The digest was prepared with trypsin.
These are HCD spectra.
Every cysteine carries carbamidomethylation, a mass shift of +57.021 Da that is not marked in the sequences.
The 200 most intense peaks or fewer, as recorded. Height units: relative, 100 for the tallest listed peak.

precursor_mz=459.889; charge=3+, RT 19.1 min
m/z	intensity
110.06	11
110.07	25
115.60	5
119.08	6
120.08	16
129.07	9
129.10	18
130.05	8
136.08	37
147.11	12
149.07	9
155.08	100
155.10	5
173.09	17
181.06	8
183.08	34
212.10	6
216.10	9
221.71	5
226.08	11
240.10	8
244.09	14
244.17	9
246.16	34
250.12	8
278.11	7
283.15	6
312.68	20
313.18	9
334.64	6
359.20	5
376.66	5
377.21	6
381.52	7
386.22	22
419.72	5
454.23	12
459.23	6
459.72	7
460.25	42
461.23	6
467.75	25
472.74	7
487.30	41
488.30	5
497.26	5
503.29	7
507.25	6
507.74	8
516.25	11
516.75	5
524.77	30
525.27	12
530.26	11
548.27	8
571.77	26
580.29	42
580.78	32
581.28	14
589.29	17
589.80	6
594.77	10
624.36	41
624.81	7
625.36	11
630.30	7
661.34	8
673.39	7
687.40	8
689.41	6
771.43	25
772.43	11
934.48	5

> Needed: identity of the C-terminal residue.
K = lysine.

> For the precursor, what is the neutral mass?
Neutral mass = 3 × (m/z − 1.00728) = 1376.645 Da.

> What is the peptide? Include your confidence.
EAENYFHSRPK (confidence 0.99)

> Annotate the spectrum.
147.11 (y1 +K), 244.17 (y2 +P), 487.30 (y4 +SR), 624.36 (y5 +H), 312.68 (y5^2), 771.43 (y6 +F), 386.22 (y6^2), 934.48 (y7 +Y), 467.75 (y7^2), 524.77 (y8^2 +N), 589.29 (y9^2 +E), 624.81 (y10^2 +A), 129.10 (y1-H2O), 377.21 (y6-H2O^2), 516.25 (y8-NH3^2), 580.29 (y9-H2O^2), 580.78 (y9-NH3^2), 183.08 (b2-H2O), 173.09 (a2), 216.10 (EN-CO internal), 226.08 (EN-H2O internal), 244.09 (EN internal), 250.12 (NY-CO internal), 278.11 (NY internal), 110.07 (immonium H), 120.08 (immonium F), 136.08 (immonium Y), 313.18 (y5^2+i), 488.30 (y4+i), 516.75 (y8-NH3^2+i), 525.27 (y8^2+i), 581.28 (y9-NH3^2+i), 589.80 (y9^2+i), 625.36 (y5+i), 772.43 (y6+i)

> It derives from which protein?
Pyridoxine-5'-phosphate oxidase (Pnpo, Q91XF0, Mus musculus), residues 153 to 163.

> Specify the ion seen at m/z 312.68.
The identity of the m/z 312.68 peak is y5^2: the last 5 residues (HSRPK), charge 2+.

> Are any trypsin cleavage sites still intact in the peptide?
No, none.